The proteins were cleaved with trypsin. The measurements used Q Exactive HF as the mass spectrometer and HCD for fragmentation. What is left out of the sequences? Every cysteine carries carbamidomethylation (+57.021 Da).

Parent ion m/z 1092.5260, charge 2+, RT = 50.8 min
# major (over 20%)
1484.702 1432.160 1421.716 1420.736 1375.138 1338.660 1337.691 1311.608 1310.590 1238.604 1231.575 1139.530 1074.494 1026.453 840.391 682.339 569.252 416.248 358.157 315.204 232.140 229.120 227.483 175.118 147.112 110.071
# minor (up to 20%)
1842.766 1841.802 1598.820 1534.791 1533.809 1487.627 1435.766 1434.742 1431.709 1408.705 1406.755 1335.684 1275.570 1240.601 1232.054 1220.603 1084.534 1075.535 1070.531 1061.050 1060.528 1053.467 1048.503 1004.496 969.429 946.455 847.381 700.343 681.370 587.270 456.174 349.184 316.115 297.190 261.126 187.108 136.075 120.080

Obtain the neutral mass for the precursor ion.
Mass (neutral) 2183.037 Da, computed as (m/z − 1.00728) × 2.

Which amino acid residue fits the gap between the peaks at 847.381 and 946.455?
A difference of 99.074 is observed; it matches valine (V), residue mass 99.068.

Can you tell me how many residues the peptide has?
Its length is 20 residues.

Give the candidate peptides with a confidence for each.
* IDEAGTLM(+15.99)VVLGECTYTPAK (prob. 0.99)

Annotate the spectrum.
136.08 -> immonium Y, 147.11 -> y1, 229.12 -> b2, 261.13 -> int(LM(+15.99)), 297.19 -> y3-18, 315.20 -> y3, 316.12 -> int(DEA), 358.16 -> b3, 416.25 -> y4, 569.25 -> b6-18, 587.27 -> b6, 682.34 -> b7-18, 700.34 -> b7, 840.39 -> y7, 847.38 -> b8, 946.46 -> b9, 969.43 -> y8, 1026.45 -> y9, 1060.53 -> parent-64(2+), 1139.53 -> y10, 1220.60 -> y11-18, 1238.60 -> y11, 1337.69 -> y12, 1484.70 -> y13

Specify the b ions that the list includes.
b2, b3, b6, b7, b8 and b9.

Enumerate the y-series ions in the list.
y1, y3, y4, y7, y8, y9, y10, y11, y12 and y13.

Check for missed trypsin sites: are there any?
None.